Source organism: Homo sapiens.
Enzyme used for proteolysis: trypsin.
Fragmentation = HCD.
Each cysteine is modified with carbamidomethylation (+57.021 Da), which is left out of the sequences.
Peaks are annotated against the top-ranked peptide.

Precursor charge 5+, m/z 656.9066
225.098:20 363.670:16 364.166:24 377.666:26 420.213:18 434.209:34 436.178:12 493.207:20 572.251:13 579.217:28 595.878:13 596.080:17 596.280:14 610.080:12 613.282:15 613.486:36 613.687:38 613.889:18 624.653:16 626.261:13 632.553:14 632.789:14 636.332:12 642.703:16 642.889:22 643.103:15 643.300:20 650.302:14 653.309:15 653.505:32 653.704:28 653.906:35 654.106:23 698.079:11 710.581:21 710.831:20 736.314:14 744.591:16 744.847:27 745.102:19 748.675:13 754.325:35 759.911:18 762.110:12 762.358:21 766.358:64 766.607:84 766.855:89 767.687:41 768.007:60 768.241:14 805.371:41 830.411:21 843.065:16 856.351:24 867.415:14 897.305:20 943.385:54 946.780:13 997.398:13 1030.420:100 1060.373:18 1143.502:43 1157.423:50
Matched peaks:
y3 364.17
b7++ 377.67
b8++ 434.21
y4 493.21
y9++ 579.22
y25^5 595.88
y25^5 M+1 596.08
y25^5 M+2 596.28
y26^5 613.28
y26^5 M+1 613.49
y26^5 M+2 613.69
y26^5 M+3 613.89
y27^5 642.70
b12-NH3++ 643.30
parent-H2O^5 653.31
parent-NH3^5 653.51
parent-NH3^5 M+1 653.70
parent-NH3^5 M+2 653.91
parent-NH3^5 M+3 654.11
b7-H2O 736.31
y18+++ 748.68
b7 754.33
y19+++ 767.69
y20+++ 805.37
y21+++ 843.07
b8 867.42
y7 897.31
y24+++ 946.78
y8 1060.37
y9 1157.42
Call: AFSHSSHLIGHQRIHTGEKPYECDECGK (fairly high, 90%)
Modifications: only the fixed ones | Formula: C139H210N44O45S2 | Calculated mass: 3279.4938 Da | Precursor mass error: +0.9 ppm | Bond coverage: 13 of 27 | From protein: Zinc finger protein with KRAB and SCAN domains 8 (ZKSCAN8, Q15776) | Position in protein: 442-469 | Organism: Homo sapiens | Observed mass: 3279.497 Da | Order not fixed by the main ion series: S5-H7, H11-K19, E22-D24, C26-K28